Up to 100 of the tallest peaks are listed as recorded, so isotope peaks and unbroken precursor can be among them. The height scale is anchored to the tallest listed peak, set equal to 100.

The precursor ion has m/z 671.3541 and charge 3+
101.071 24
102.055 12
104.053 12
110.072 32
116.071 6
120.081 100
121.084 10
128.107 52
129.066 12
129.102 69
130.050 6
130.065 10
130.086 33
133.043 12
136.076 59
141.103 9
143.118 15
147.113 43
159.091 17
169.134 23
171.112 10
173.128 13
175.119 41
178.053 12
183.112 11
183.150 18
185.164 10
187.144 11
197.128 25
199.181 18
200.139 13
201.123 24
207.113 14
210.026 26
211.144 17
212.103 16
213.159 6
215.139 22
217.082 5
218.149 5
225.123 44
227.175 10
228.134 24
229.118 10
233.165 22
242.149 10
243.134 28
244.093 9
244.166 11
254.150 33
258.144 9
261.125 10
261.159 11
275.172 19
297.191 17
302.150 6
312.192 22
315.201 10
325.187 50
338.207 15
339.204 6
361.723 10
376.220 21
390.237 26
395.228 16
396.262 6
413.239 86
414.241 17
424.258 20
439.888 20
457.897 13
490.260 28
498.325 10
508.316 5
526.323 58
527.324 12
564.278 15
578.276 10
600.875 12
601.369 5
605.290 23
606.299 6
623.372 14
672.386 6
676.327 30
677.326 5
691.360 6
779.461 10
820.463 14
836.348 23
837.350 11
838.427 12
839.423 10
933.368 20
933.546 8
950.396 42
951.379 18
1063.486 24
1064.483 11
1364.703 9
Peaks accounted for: 147.113 y1; 218.149 y2; 275.172 y3; 376.220 y4; 490.260 y5; 605.290 y6; 676.327 y7; 836.348 y8; 950.396 y9; 1063.486 y10; 243.134 b2; 413.239 b4; 526.323 b5; 623.372 b6; 779.461 b8; 129.102 y1-H2O; 130.086 y1-NH3; 200.139 y2-H2O; 201.123 y2-NH3; 258.144 y3-NH3; 933.368 y9-NH3; 225.123 b2-H2O; 338.207 b3-H2O; 395.228 b4-H2O; 508.316 b5-H2O; 128.107 a1; 215.139 a2; 498.325 a5; 228.134 VGA internal; 254.150 PVG internal; 325.187 PVGA internal; 424.258 PVGAV internal; 133.043 imm. C(cam); 414.241 b4 M+1; 527.324 b5 M+1; 677.326 y7 M+1; 837.350 y8 M+1; 1064.483 y10 M+1
Best hit: [Acetyl]-ISLGLPVGAVINC[Carbamidomethyl]ADNTGAK
Posterior probability: 99%
Chemical formula: C86H146N24O29S; Precursor mass error: -0.2 ppm; Explained intensity: 51%; Protein match: Large ribosomal subunit protein uL14 (RPL23, P62829); Residues the ladder does not order: I1-S2, L3-G4, V7-G8, A9-V10

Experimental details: This sample is of Homo sapiens origin. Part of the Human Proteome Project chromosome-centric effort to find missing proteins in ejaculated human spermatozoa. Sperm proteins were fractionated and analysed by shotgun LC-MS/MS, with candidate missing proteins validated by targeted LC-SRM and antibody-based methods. Enzyme: trypsin. Which fragmentation method? HCD.